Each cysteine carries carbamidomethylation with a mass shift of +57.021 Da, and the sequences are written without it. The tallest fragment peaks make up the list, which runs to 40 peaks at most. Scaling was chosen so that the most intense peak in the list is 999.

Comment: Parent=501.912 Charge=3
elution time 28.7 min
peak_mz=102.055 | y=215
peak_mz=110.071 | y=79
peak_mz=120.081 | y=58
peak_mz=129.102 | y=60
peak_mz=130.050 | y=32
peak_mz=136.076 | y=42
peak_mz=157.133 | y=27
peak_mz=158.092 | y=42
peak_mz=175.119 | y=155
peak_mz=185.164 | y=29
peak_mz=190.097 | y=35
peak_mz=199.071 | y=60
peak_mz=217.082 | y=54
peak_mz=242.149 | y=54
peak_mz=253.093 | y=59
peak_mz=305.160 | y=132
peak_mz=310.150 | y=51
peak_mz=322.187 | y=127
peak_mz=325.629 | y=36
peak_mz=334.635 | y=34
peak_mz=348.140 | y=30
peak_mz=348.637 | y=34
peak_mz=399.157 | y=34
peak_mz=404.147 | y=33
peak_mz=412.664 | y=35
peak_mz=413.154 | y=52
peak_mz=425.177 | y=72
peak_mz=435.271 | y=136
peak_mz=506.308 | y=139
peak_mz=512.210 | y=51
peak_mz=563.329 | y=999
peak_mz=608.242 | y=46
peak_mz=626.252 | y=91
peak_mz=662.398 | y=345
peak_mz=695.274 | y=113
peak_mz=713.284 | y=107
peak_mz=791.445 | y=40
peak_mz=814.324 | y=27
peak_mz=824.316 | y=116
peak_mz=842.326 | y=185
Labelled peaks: {"175.119": "y1", "322.187": "y2", "435.271": "y3", "506.308": "y4", "563.329": "y5", "662.398": "y6", "791.445": "y7", "310.150": "b3", "425.177": "b4", "512.210": "b5", "626.252": "b6", "713.284": "b7", "842.326": "b8", "158.092": "y1-NH3", "305.160": "y2-NH3", "608.242": "b6-H2O", "695.274": "b7-H2O", "348.140": "b7-H2O(2+)", "824.316": "b8-H2O", "412.664": "b8-H2O(2+)", "413.154": "b8-NH3(2+)", "199.071": "internal SE-H2O", "217.082": "internal SE", "242.149": "internal GAI", "253.093": "internal HD", "102.055": "imm(E)", "110.071": "imm(H)", "120.081": "imm(F)"}
Leading candidate: ATHDSNSEVGAIFR, 0.99
Modifications: none | Neutral mass: 1502.714 Da

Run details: The sample material stems from Nicotiana benthamiana. Experimental condition: material: leaf GFP affinity capture eluate; extract: GFP-Trap pull-down, in-gel trypsin digest. Proteins were proteolysed with trypsin. What were the spectra measured on? Q Exactive.